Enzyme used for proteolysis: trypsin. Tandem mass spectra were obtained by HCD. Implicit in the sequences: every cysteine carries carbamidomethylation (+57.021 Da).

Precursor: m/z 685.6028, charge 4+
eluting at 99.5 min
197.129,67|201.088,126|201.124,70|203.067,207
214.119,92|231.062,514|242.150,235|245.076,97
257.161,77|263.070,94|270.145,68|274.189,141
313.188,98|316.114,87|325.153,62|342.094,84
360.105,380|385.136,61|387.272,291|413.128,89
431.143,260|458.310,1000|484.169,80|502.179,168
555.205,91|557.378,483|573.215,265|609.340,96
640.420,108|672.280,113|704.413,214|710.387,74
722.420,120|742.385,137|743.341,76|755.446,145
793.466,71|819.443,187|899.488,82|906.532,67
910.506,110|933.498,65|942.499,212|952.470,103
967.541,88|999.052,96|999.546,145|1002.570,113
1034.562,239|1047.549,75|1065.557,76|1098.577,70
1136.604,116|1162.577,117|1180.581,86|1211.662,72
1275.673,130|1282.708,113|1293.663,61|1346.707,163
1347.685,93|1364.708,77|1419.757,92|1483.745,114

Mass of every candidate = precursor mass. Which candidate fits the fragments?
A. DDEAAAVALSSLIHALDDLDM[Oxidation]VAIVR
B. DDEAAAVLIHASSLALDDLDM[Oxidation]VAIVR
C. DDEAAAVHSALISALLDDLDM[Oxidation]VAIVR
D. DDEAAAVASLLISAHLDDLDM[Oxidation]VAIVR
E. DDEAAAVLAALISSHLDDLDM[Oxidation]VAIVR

A. b and y ions that find a matching peak: 21 for A, 17 for B, 16 for C, 19 for D and 17 for E.

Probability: 0.99
Peak labels: 201.09 (EA internal); 201.12 (LS internal); 203.07 (a2); 214.12 (AAA internal); 231.06 (b2); 242.15 (AAV internal); 245.08 (DE internal); 257.16 (y2-NH3); 263.07 (DM[Oxidation] internal); 274.19 (y2); 313.19 (AAAV internal); 316.11 (DEA internal); 342.09 (b3-H2O); 360.11 (b3); 387.27 (y3); 413.13 (b4-H2O); 431.14 (b4); 458.31 (y4); 484.17 (b5-H2O); 502.18 (b5); 555.21 (b6-H2O); 557.38 (y5); 573.22 (b6); 640.42 (y6-CH4SO); 672.28 (b7); 704.41 (y6); 710.39 (y13-CH4SO^2); 742.39 (y13^2); 755.45 (y7-CH4SO); 819.44 (y7); 910.51 (y17-CH4SO^2); 933.50 (y17-H2O^2); 942.50 (y17^2); 999.05 (y18^2); 999.55 (y18^2 13C); 1034.56 (y19^2); 1047.55 (y9); 1098.58 (y10-CH4SO); 1162.58 (y10); 1211.66 (y11-CH4SO); 1275.67 (y11); 1282.71 (y12-CH4SO); 1346.71 (y12); 1419.76 (y13-CH4SO); 1483.75 (y13)